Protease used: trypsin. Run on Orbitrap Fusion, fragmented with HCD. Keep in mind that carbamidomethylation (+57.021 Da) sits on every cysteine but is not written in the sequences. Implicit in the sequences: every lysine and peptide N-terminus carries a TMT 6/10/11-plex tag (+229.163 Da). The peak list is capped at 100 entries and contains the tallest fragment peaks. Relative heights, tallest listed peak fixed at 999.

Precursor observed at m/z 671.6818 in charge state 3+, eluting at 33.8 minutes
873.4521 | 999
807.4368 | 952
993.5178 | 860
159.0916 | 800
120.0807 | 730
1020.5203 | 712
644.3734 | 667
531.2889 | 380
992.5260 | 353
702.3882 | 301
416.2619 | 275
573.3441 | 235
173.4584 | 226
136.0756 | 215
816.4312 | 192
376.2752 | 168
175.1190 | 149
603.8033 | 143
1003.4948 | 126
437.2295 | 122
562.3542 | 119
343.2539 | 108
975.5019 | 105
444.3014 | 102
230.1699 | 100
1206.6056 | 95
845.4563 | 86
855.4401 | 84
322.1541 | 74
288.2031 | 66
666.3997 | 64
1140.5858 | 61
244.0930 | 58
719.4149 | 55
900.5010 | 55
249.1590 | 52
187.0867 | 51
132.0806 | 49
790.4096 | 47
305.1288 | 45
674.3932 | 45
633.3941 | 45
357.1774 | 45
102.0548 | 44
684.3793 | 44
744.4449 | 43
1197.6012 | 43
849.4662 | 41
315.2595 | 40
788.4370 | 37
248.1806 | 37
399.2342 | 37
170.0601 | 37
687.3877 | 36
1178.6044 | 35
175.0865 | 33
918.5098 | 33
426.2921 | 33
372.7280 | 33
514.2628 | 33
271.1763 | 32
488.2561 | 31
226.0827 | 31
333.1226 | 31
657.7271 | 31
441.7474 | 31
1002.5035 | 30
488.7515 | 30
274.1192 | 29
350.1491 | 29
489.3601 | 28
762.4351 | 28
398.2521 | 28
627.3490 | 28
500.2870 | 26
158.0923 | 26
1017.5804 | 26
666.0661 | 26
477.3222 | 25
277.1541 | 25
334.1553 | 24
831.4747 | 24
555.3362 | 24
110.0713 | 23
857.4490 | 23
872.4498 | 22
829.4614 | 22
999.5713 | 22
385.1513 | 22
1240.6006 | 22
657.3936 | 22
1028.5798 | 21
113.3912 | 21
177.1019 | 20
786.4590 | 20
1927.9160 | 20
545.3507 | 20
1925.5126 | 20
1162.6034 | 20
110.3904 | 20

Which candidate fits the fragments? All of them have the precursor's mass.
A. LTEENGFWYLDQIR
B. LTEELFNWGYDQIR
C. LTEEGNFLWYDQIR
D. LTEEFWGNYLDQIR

Final answer: A, LTEENGFWYLDQIR.

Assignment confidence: confident
Assignments:
ion	m/z
imm(E)	102.0548
imm(F)	120.0807
imm(Y)	136.0756
y1-NH3	158.0923
imm(W)	159.0916
y1	175.1190
int(EN-H2O)	226.0827
tag ion	230.1699
int(EN)	244.0930
int(YL-CO)	249.1590
y2-NH3	271.1763
int(YL)	277.1541
y2	288.2031
a1	315.2595
int(WY-CO)	322.1541
int(FW)	334.1553
b1	343.2539
int(WY)	350.1491
int(LDQ)	357.1774
y3-H2O	398.2521
y3-NH3	399.2342
y3	416.2619
b2-H2O	426.2921
b2	444.3014
y7-H2O++	488.2561
y7-NH3++	488.7515
y4-NH3	514.2628
y4	531.2889
a3	545.3507
b3-H2O	555.3362
b3	573.3441
y5-NH3	627.3490
y5	644.3734
a4	674.3932
b4-H2O	684.3793
b4	702.3882
a5	788.4370
y6-NH3	790.4096
y6	807.4368
b5	816.4312
a6	845.4563
b6-H2O	855.4401
b6	873.4521
y7-H2O	975.5019
a7	992.5260
y7	993.5178
b7-H2O	1002.5035
b7-NH3	1003.4948
b7	1020.5203
y8	1140.5858
a8	1178.6044
y9	1197.6012
b8	1206.6056